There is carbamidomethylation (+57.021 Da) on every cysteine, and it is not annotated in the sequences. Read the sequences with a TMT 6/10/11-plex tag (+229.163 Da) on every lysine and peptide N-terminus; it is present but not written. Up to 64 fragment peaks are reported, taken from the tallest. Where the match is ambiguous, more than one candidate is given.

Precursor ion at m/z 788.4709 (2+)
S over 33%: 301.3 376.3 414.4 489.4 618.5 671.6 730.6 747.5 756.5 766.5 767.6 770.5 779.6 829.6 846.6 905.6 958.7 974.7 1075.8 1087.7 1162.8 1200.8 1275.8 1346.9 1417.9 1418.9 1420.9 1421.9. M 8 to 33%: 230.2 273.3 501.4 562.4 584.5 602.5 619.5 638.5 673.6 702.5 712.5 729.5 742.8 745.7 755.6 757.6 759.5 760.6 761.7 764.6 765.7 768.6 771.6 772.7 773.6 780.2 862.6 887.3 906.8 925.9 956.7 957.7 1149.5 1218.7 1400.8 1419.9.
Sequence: ALSTQVEELK
Reliability: 99%
Alternative assignments: -
Formula: C64[13C]8H124N14[15N]2O22
Monoisotopic mass: 1574.9285 Da
Precursor error: -0.8 ppm
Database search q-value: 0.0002
Protein match: Coiled-coil domain-containing protein 186 (CCDC186, Q7Z3E2)
Location: 668-677
Protein's organism: Homo sapiens
Peaks accounted for: a1+ at 273.3, b1+ at 301.3, y1+ at 376.3, b2+ at 414.4, y2+ at 489.4, b3+ at 501.4, b4-H2O+ at 584.5, b4+ at 602.5, y3+ at 618.5, y3+ iso1 at 619.5, y9++ at 638.5, a5+ at 702.5, b5-H2O+ at 712.5, y4-H2O+ at 729.5, b5+ at 730.6, y4+ at 747.5, p-H2O++ at 779.6, b6+ at 829.6, y5+ at 846.6, y6-H2O+ at 956.7, y6-NH3+ at 957.7, b7+ at 958.7, y6+ at 974.7, y7+ at 1075.8, b8+ at 1087.7, y8+ at 1162.8, b9+ at 1200.8, y9+ at 1275.8

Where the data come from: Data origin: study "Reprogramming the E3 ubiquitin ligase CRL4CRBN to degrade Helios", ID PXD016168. organism=Homo sapiens. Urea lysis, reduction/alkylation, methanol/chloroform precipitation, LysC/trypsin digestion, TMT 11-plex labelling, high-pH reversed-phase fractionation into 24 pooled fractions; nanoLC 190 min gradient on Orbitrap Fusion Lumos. Recorded for this sample: run type: fraction series; strain: Jurkat; material: cells; health: T-cell acute lymphoblastic leukemia cell line; time: 4 hours; tmt channels: vehicle (DMSO) x3, ALV1 1 µM, ALV2 1 µM; fraction: 16. The protein sample was treated with trypsin for digestion. Instrument used: Orbitrap Fusion Lumos. Fragmentation used: CID. Fragments were measured at unit resolution, so match them within 0.5 m/z.